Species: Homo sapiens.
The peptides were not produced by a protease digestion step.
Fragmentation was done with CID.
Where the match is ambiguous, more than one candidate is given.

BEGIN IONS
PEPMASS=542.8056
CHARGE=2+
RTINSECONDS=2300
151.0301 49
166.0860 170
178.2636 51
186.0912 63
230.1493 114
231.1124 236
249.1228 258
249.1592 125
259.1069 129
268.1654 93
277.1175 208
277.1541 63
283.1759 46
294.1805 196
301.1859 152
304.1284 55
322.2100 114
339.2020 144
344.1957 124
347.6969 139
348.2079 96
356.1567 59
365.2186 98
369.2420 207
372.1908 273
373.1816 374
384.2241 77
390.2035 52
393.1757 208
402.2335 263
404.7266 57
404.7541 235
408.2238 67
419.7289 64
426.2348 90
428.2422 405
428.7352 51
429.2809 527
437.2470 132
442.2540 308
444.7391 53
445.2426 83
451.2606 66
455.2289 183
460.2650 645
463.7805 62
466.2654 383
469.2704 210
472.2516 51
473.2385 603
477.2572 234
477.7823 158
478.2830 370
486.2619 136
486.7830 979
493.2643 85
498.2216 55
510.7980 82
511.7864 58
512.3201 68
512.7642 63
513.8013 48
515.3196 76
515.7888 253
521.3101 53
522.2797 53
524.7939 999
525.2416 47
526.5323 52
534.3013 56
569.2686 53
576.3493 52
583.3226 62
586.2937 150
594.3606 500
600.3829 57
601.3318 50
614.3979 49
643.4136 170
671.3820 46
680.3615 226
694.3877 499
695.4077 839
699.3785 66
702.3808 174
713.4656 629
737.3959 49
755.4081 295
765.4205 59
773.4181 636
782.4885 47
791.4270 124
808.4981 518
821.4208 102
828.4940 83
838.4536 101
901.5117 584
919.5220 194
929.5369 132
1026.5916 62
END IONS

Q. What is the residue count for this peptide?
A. Residues: 9.

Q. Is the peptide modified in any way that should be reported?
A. The answer is no.

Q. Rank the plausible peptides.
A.
1) EFLTKTAKF 0.99

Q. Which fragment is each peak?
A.
695.4077 → y6
460.2650 → b8++
773.4181 → b7-H2O
473.2385 → b4-H2O
901.5117 → b8-H2O
429.2809 → int(KTAK)
808.4981 → y7
594.3606 → y5
466.2654 → y4
478.2830 → y8++
372.1908 → b3-H2O
402.2335 → int(TKTA)
249.1228 → a2
404.7541 → y7++
277.1175 → b2
294.1805 → y2
919.5220 → b8
702.3808 → b6-H2O
166.0860 → y1
301.1859 → int(KTA)
339.2020 → y6-H2O++
259.1069 → b2-H2O
791.4270 → b7
230.1493 → int(TK)
365.2186 → y3
348.2079 → y6++
451.2606 → b8-H2O++
277.1541 → y2-NH3
576.3493 → y5-H2O
390.2035 → b3
601.3318 → b5-H2O
283.1759 → int(KTA-H2O)

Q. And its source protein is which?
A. Serine/threonine-protein phosphatase 4 regulatory subunit 3A (PPP4R3A, Q6IN85), residues 238 to 246 (not unique: other genes encoding it, 1).